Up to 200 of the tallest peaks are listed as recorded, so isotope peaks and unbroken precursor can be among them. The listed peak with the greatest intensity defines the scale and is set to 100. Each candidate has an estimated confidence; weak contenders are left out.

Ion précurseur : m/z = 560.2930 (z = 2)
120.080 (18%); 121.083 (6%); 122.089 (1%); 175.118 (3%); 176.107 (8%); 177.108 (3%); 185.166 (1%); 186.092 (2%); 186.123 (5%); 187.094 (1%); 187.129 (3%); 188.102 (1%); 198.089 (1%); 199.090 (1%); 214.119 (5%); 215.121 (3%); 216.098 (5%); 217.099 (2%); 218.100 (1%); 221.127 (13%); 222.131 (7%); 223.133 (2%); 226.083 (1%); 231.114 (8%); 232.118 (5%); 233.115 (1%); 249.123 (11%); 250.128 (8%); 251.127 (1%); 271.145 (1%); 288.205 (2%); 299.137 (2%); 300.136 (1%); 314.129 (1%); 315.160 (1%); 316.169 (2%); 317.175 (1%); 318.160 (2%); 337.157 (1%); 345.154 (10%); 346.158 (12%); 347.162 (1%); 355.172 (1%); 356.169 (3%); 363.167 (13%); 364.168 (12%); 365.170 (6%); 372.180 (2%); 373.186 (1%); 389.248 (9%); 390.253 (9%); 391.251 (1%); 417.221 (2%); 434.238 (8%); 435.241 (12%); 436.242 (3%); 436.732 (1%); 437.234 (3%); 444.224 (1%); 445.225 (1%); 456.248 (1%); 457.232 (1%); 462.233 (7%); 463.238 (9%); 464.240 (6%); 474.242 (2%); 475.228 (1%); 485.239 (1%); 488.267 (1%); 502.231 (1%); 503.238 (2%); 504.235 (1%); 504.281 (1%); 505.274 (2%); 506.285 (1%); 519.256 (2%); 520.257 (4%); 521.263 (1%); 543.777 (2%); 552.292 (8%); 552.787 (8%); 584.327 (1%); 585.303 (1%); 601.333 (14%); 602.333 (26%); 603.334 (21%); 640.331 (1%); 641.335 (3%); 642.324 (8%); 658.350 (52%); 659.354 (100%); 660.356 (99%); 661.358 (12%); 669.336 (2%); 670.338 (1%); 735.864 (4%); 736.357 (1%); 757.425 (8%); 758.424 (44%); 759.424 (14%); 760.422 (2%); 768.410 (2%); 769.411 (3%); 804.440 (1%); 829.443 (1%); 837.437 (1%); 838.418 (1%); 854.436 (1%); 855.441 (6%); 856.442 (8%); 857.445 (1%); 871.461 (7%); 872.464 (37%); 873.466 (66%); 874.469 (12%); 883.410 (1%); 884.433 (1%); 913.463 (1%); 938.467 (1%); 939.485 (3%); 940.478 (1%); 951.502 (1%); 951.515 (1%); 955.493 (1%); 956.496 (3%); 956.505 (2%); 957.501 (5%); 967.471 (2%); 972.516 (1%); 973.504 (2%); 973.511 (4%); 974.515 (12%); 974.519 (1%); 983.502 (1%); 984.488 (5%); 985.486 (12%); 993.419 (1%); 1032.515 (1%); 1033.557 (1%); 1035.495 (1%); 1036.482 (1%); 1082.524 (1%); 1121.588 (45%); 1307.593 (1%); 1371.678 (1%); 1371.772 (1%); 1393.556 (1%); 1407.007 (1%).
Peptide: FTNVGPDTIR - near certain
PTMs: none; Calculated mass: 1118.5720 Da; Precursor error: -0.5 ppm; Cleavages seen: 9 of 9; Neutral mass: 1118.571 Da; Order taken from the database: none
Fragment ions: {"175.12": "y1 +R", "288.21": "y2 +I", "389.25": "y3 +T", "504.28": "y4 +D", "601.33": "y5 +P", "658.35": "y6 +G", "757.43": "y7 +V", "871.46": "y8 +N", "972.52": "y9 +T", "249.12": "b2 +FT", "363.17": "b3 +N", "462.23": "b4 +V", "519.26": "b5 +G", "640.33": "y6-H2O", "854.44": "y8-NH3", "955.49": "y9-NH3", "231.11": "b2-H2O", "345.15": "b3-H2O", "444.22": "b4-H2O", "502.23": "b5-NH3", "221.13": "a2", "434.24": "a4", "120.08": "F immonium"}

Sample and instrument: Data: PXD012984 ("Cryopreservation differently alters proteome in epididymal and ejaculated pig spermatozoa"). Taxon: Sus scrofa domesticus. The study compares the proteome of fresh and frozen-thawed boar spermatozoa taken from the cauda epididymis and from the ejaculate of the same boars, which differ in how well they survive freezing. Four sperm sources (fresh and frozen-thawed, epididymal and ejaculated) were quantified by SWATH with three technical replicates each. Recorded for this sample: material: spermatozoa. The proteins were cleaved with trypsin. Acquired on TripleTOF 5600.